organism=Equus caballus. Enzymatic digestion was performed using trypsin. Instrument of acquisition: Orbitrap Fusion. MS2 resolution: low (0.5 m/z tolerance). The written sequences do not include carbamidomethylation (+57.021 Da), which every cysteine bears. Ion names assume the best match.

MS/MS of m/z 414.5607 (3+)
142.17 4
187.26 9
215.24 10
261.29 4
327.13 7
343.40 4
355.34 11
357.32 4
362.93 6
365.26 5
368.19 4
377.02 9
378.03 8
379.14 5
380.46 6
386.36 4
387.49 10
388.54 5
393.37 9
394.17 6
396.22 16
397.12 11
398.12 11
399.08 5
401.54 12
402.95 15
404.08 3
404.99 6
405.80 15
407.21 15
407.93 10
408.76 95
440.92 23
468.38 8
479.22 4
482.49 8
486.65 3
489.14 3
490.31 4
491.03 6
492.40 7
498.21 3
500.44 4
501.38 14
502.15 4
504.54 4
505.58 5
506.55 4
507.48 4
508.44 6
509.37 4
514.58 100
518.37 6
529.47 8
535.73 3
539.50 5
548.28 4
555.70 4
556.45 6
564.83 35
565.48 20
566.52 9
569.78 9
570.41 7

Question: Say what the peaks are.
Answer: y3 at 355.34; y4 at 468.38; y9++ at 440.92; y10++ at 514.58; y11++ at 564.83; b2 at 215.24; b5 at 518.37; a2 at 187.26; p-H2O+++ at 408.76

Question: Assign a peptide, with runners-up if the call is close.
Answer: {"LTM(ox)GVANALAHK": "99%"}